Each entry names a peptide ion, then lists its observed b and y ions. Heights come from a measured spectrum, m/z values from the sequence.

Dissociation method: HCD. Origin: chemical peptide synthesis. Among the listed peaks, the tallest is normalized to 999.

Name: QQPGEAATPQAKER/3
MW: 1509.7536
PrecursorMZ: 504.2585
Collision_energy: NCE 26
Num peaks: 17
175.12 20 y1
257.12 140 b2
364.71 180 y6^2+
415.23 40 y7^2+
432.26 10 y3
450.75 40 y8^2+
486.27 120 y9^2+
503.29 30 y4
550.79 40 y10^2+
579.30 100 y11^2+
627.83 999 y12^2+
631.35 20 y5
682.32 10 b7
728.40 200 y6
829.45 50 y7
900.49 30 y8
971.53 20 y9

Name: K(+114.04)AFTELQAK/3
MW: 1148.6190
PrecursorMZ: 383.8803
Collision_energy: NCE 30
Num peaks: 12
147.11 500 y1
218.15 629 y2
230.15 100 y4^2+
314.18 689 b2
346.21 350 y3
459.29 999 y4
461.25 609 b3
562.30 180 b4
588.34 659 y5
689.38 909 y6
691.34 130 b5
836.45 190 y7

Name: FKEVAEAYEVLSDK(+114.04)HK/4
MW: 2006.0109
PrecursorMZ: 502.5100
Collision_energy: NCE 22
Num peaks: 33
147.11 40 y1
263.66 20 y3^2+
276.17 20 b2
288.16 80 b5^2+
352.68 190 b6^2+
357.19 10 y8^3+
364.69 60 y5^2+
388.20 160 b7^2+
405.21 20 b3
411.55 420 y9^3+
421.23 230 y6^2+
435.23 150 y10^3+
469.73 50 b8^2+
470.76 490 y7^2+
478.24 30 y11^3+
504.28 110 b4
534.26 60 b9^2+
535.29 889 y8^2+
575.32 190 b5
616.82 999 y9^2+
620.65 30 y15^3+
640.33 30 b11^2+
641.34 60 y4
652.34 849 y10^2+
704.36 290 b6
716.86 310 y11^2+
728.37 100 y5
752.38 20 y12^2+
775.40 330 b7
841.45 60 y6
938.46 50 b8
940.52 20 y7
1067.50 30 b9

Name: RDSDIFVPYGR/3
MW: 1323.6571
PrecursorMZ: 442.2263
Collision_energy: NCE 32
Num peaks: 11
175.12 80 y1
232.14 60 y2
246.63 210 y4^2+
395.20 160 y3
474.19 470 b4
492.26 999 y4
587.28 460 b5
591.32 90 y5
734.35 490 b6
738.39 30 y6
833.42 30 b7